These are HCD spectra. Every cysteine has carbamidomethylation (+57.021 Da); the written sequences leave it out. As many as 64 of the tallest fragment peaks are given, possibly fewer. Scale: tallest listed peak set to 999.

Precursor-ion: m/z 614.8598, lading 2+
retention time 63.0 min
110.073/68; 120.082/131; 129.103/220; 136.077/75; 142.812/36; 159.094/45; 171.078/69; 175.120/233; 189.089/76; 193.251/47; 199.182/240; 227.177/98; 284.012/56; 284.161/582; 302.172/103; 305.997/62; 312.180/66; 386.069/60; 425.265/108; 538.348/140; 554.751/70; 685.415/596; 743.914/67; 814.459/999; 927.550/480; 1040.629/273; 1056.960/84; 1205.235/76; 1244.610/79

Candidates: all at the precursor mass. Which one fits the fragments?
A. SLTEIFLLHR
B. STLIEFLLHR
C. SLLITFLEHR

Selected: B, STLIEFLLHR. The b and y ions that match come to 7 for A, 10 for B and 2 for C.

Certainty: 99%
Peak assignments:
ion	m/z
y1+	175.120
y2+	312.180
y3+	425.265
y4+	538.348
y5+	685.415
y6+	814.459
y7+	927.550
y8+	1040.629
b2+	189.089
b3+	302.172
b2-H2O+	171.078
b3-H2O+	284.161
LI-CO internal	199.182
LI internal	227.177
imm H	110.073
imm F	120.082